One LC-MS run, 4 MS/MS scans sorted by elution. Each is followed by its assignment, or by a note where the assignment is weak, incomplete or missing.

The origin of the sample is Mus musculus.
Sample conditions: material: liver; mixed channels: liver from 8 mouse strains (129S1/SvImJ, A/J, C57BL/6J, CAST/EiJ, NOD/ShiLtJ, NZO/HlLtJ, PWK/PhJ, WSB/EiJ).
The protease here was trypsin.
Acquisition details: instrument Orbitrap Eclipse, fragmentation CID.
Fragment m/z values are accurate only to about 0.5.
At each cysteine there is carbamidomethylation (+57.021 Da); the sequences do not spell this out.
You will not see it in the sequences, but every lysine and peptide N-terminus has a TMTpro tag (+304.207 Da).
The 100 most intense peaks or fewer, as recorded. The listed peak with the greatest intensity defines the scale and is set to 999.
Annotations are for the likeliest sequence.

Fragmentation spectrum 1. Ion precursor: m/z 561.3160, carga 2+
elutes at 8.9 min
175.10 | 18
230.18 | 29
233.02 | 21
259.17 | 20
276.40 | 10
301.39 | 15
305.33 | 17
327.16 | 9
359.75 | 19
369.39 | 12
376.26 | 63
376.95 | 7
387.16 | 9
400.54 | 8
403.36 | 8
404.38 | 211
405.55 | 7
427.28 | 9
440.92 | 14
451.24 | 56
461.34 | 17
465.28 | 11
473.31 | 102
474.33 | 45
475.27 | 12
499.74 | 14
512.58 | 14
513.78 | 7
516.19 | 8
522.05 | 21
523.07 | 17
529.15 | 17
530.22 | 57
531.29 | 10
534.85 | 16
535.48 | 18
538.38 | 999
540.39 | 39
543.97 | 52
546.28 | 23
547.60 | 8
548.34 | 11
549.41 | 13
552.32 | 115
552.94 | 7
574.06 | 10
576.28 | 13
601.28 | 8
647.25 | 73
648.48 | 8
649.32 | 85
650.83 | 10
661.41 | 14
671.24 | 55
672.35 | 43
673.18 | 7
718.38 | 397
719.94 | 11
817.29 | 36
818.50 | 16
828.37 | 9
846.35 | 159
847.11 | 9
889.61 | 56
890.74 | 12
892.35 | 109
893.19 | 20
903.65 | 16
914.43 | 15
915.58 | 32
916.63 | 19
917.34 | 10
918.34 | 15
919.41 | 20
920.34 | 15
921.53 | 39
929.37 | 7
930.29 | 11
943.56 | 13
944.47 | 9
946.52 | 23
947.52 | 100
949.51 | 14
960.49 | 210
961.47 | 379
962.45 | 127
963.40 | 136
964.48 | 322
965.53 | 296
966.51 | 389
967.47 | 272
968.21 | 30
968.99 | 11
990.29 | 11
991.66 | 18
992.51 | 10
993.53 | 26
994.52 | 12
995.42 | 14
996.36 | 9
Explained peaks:
- 259.17: y2-NH3
- 376.26: a1
- 404.38: b1 or y3
- 546.28: y5
- 552.32: precursor-H2O^2
- 647.25: b4
- 718.38: y7
- 846.35: b6
- 947.52: b7
Best hit: VGS[+27.9949]AAQTR, probability 85%; another sequence or form, probability 15%
Chemical formula: C40[13C]7H81N13[15N]2O16; Explained intensity: 19%

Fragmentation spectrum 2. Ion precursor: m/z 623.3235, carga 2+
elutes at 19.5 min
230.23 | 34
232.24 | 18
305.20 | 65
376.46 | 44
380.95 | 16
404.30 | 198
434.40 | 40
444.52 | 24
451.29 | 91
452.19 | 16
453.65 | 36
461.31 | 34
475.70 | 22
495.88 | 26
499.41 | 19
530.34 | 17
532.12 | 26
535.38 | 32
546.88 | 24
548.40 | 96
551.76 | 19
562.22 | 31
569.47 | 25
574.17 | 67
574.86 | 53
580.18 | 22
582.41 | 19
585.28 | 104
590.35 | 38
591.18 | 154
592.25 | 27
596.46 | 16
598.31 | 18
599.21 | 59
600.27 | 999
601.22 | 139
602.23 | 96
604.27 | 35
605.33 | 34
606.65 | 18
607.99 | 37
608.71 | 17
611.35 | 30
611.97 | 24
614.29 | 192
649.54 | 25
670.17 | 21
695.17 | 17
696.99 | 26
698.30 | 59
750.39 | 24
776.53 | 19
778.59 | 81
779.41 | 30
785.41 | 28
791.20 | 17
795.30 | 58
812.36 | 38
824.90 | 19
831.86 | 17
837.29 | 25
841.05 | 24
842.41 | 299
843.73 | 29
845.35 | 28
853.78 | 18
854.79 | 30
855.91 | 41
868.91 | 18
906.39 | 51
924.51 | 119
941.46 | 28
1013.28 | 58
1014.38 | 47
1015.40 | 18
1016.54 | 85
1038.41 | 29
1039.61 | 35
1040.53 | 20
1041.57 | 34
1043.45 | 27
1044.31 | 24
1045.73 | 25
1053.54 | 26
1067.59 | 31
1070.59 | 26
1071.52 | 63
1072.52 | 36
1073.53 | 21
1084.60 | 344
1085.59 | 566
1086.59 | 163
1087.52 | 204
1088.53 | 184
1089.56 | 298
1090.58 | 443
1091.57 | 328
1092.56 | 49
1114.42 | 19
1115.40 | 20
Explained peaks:
- 305.20: y2-NH3
- 404.30: b1
- 461.31: b2
- 548.40: b3
- 611.35: y5
- 614.29: precursor-H2O^2
- 698.30: y6
- 750.39: b5
- 785.41: y7
- 842.41: y8
- 906.39: b7-H2O
- 924.51: b7
- 1053.54: b8-H2O
- 1071.52: b8
- 1072.52: b8 13C
Best hit: VGSSS[+27.9949]SSFR, probability 30%; VGSS[+27.9949]SSSFR, probability 5%; another sequence or form, probability 65%

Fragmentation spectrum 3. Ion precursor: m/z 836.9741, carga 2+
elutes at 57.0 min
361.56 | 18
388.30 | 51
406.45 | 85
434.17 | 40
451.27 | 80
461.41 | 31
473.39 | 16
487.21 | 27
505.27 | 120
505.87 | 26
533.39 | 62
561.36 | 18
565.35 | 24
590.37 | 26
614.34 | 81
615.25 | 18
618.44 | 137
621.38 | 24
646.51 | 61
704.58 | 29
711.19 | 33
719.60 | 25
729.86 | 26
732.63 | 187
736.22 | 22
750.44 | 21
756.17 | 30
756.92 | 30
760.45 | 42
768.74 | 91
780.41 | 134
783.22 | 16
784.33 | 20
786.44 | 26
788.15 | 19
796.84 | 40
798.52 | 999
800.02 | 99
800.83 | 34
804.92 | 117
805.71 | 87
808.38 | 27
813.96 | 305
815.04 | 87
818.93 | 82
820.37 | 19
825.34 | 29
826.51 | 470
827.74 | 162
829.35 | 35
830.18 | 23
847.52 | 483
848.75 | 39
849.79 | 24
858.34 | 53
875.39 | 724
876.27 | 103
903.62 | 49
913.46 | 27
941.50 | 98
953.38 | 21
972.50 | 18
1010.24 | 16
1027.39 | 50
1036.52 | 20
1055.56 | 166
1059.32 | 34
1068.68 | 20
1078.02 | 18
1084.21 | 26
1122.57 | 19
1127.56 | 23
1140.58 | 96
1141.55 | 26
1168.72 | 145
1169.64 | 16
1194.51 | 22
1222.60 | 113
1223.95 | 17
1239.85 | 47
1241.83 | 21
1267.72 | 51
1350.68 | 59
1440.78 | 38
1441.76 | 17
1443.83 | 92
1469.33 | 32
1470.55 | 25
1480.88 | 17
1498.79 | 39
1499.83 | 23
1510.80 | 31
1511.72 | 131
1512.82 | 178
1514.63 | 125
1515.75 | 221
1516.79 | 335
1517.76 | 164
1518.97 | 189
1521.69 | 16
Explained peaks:
- 406.45: b1
- 451.27: y1
- 505.27: b2
- 590.37: a3
- 614.34: y2
- 615.25: y2 13C
- 618.44: b3
- 732.63: b4
- 808.38: y4-H2O
- 826.51: y4
- 847.52: b5
- 941.50: y5
- 1055.56: y6
- 1168.72: y7
- 1169.64: y7 13C
- 1222.60: b8
- 1267.72: y8
Best hit: TVINDPS[+27.9949]YK, probability 90%
Chemical formula: C63[13C]14H123N13[15N]4O23; Explained intensity: 27%

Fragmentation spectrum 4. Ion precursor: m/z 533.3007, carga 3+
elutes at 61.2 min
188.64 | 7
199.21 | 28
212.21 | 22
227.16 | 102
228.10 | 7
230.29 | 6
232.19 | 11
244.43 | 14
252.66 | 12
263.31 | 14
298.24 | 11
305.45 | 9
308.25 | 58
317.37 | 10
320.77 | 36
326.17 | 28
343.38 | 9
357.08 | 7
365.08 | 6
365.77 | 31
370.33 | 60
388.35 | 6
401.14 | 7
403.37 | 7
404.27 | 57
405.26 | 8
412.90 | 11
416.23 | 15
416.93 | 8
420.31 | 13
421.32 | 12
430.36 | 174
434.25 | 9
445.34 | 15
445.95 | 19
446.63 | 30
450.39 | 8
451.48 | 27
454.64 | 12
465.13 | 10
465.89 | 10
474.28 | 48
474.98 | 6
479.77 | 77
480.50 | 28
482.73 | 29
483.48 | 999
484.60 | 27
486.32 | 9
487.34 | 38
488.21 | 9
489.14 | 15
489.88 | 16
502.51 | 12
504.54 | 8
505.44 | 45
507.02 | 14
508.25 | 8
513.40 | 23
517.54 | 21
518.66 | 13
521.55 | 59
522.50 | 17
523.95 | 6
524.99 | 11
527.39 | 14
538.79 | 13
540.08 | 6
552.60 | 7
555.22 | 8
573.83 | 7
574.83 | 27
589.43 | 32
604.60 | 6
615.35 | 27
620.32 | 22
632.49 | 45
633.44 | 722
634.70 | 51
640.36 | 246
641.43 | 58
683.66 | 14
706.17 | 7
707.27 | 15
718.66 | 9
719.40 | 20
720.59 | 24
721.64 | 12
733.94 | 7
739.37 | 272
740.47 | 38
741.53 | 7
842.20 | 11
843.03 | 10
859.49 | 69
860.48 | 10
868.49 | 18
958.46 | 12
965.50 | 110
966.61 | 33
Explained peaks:
- 320.77: y6^2
- 370.33: y7^2
- 404.27: b1
- 405.26: b1 13C
- 430.36: b5^2
- 474.28: y9-H2O^2
- 479.77: b6^2
- 483.48: y9^2
- 487.34: b2-H2O
- 488.21: b2-H2O 13C
- 505.44: b2
- 615.35: b3-H2O
- 633.44: b3
- 640.36: y6
- 641.43: y6 13C
- 739.37: y7
- 740.47: y7 13C
- 859.49: b5
- 860.48: b5 13C
- 965.50: y9
- 966.61: y9 13C
Best hit: VTQPEVDT[-18.0106]PLGR, probability 80%; another sequence or form, probability 20%